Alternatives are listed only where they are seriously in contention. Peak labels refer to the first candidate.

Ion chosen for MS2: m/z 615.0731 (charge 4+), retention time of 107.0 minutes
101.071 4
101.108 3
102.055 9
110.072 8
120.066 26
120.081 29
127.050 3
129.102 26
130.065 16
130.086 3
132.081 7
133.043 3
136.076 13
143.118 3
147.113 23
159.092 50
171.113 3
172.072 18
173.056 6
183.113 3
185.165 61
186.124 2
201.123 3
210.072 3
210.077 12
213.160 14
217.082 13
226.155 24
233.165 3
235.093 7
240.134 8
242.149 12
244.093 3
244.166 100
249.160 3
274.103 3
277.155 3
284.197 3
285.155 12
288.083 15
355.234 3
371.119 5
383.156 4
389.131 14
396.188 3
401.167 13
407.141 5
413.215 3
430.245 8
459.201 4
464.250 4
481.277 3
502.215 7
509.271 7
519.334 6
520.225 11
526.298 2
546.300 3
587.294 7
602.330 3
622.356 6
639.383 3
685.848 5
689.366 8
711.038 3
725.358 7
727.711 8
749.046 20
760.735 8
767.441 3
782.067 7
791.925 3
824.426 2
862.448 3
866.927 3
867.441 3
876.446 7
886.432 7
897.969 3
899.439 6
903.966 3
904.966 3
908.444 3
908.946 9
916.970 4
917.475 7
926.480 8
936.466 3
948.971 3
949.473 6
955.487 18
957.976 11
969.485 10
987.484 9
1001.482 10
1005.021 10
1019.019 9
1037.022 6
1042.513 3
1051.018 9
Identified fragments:
y1 +K: 147.113
y2 +P: 244.166
y3 +W: 430.245
y5 +AT: 602.330
y6 +S: 689.366
y14(2+): 866.927
y18(3+): 749.046
y19(3+) +V: 782.067
b2 +IV: 213.160
b13(2+): 791.925
y1-H2O: 129.102
y1-NH3: 130.086
y2-H2O: 226.155
y3-NH3: 413.215
y15-NH3(2+): 936.466
b14-NH3(2+): 876.446
b16-NH3(2+): 955.487
a2: 185.165
imm Q: 101.071
imm K: 101.108
imm W: 159.092
Match: IVDQIRPDRQTLM(+15.99)WSATWPK (90%)
Bond coverage: 9 of 19; Observed mass: 2456.263 Da; Stretches of unproven order: D3-R6, P7-M13, A16-T17

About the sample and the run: This one is from Homo sapiens. The sample: material: T lymphocyte nuclei; silac mix: resting vs IL-2 stimulated 5 min. The peptides result from digestion with trypsin. The data were collected using HCD fragmentation.